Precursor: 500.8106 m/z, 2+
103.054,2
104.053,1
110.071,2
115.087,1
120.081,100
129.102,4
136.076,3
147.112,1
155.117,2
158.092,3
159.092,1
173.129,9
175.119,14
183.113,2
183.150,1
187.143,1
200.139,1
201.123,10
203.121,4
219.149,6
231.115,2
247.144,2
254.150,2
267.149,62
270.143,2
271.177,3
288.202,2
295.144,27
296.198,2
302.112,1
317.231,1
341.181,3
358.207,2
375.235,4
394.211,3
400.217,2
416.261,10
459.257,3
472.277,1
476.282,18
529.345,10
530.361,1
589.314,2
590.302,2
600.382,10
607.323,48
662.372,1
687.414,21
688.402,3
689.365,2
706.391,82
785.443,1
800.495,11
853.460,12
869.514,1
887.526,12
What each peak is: 158.092 [y(1)-NH3] | 173.129 [a(2)] | 175.119 [y(1)] | 183.113 [b(2)-H2O] | 201.123 [b(2)] | 271.177 [y(2)-NH3] | 288.202 [y(2)] | 296.198 [b(3)-H2O] | 416.261 [y(4)] | 472.277 [b(5)] | 529.345 [y(5)] | 600.382 [y(6)] | 687.414 [y(7)] | 800.495 [y(8)] | 869.514 [y(9)-H2O] | 887.526 [y(9)]
Call: LSLSALGAIR 0.99
Formula: C44H81N13O13
Explained intensity: 22%
Backbone bonds with an ion: 8 of 9
Source protein: Solute carrier organic anion transporter family member 3A1 (Slco3a1, Q8R3L5)
Residues: 413-422
Species: Mus musculus
Neutral mass: 999.607 Da
Order taken from the database: G7-A8
Likely co-fragmented peptide: FFVMTSLR [z=2] - 295.144 [b(2)] | 375.235 [y(3)] | 394.211 [b(3)] | 476.282 [y(4)] | 607.323 [y(5)] | 706.391 [y(6)] | 853.460 [y(7)]

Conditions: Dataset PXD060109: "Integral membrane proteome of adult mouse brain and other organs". This one is from Mus musculus. Digestion protease: trypsin.